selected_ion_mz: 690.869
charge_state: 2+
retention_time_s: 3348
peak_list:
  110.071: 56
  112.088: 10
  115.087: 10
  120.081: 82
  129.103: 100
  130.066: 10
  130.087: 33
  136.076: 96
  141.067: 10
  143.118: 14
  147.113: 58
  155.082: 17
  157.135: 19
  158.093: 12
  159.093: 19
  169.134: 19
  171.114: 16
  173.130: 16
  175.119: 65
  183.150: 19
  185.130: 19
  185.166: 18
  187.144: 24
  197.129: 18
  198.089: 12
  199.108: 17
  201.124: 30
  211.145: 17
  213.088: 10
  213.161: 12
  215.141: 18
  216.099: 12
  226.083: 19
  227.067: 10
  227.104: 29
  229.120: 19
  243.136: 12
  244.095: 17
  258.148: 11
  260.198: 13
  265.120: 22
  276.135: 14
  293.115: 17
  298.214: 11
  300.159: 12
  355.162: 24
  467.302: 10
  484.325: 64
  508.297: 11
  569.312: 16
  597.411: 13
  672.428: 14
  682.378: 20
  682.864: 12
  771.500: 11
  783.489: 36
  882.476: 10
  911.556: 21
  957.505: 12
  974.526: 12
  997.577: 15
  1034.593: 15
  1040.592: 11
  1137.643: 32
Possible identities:
* QDPEQWIPVLR, probability 0.99
PTMs: none | Elemental formula: C63H97N17O18 | Monoisotopic mass: 1379.7197 Da | Share of listed intensity explained: 26% | Observed mass: 1379.723 Da | Stretches of unproven order: Q1-D2, P8-L10
What each peak is: 112.088 imm R-NH3, 158.093 y1-NH3, 159.093 imm W, 175.119 y1, 216.099 a2, 226.083 b2-H2O, 227.067 b2-NH3, 244.095 b2, 355.162 internal-PEQ, 467.302 y4-NH3, 484.325 y4, 597.411 y5, 783.489 y6, 911.556 y7, 1040.592 y8, 1137.643 y9

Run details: Cleaved with trypsin. Which fragmentation method? HCD.